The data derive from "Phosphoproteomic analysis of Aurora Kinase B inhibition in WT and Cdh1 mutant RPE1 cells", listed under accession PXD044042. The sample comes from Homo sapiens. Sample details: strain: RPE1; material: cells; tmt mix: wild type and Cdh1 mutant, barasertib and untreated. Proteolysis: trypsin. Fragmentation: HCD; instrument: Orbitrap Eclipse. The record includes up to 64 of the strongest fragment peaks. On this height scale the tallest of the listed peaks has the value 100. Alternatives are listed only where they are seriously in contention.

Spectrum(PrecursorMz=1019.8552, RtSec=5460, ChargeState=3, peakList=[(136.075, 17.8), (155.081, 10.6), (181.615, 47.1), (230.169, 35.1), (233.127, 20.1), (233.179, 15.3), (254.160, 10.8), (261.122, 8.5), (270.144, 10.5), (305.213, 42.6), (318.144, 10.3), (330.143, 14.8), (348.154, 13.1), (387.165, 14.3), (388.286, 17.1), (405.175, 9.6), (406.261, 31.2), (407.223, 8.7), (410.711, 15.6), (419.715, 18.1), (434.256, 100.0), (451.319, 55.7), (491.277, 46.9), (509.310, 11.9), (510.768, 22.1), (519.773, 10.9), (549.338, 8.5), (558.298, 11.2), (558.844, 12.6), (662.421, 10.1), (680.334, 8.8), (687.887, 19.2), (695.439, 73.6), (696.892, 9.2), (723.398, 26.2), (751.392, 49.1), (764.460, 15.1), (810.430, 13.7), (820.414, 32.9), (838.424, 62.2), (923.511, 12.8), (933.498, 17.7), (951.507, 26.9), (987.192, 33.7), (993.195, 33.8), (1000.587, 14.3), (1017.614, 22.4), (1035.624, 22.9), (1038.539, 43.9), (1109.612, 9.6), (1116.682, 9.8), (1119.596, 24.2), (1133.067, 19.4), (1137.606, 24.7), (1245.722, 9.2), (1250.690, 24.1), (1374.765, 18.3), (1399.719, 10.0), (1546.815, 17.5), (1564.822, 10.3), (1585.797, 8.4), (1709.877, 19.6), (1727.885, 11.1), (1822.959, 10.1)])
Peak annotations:
y1: 451.319
y3: 695.439
y6(2+): 558.298
b1: 434.256
b2: 491.277
b4: 751.392
b5: 838.424
b6: 951.507
b7: 1038.539
b8: 1137.606
b9: 1250.690
b12: 1585.797
y4-H3PO4: 764.460
y6-H3PO4: 1017.614
y6-H3PO4(2+): 509.310
y7-H3PO4: 1116.682
y7-H3PO4(2+): 558.844
y8-H3PO4: 1245.722
y9-H3PO4: 1374.765
y9-H3PO4(2+): 687.887
y11-H3PO4: 1546.815
y12-H3PO4: 1709.877
y13-H3PO4: 1822.959
b5-H2O: 820.414
b6-H2O: 933.498
b8-H2O: 1119.596
b18-H3PO4(2+): 1133.067
a1: 406.261
a4: 723.398
a5: 810.430
a6: 923.511
a8: 1109.612
prec-H3PO4(3+): 987.192
int GP: 155.081
int PY-CO: 233.127
int PR: 254.160
int PY: 261.122
int GPY: 318.144
int PYS-H2O: 330.143
int PYS: 348.154
int GPYS: 405.175
immonium Y: 136.075
whole tag: 305.213
Leading candidate: [+304.2071]-EGPYSISVLYGDEEVPRS[+79.9663]PFK[+304.2071] (secure)
PTMs: a TMTpro tag on the N-terminus, phosphorylation on S18 and a TMTpro tag on K21; Formula: C124[13C]14H212N27[15N]4O44P; Theoretical neutral mass: 3056.5393 Da; Precursor mass error: +1.5 ppm; Matched intensity: 75%; Backbone bonds with an ion: 12 of 20; Species: Homo sapiens; Precursor neutral mass: 3056.544 Da; Residues whose order the peaks leave open: P3-Y4, Y10-D12, E13-V15, P16-S18, P19-F20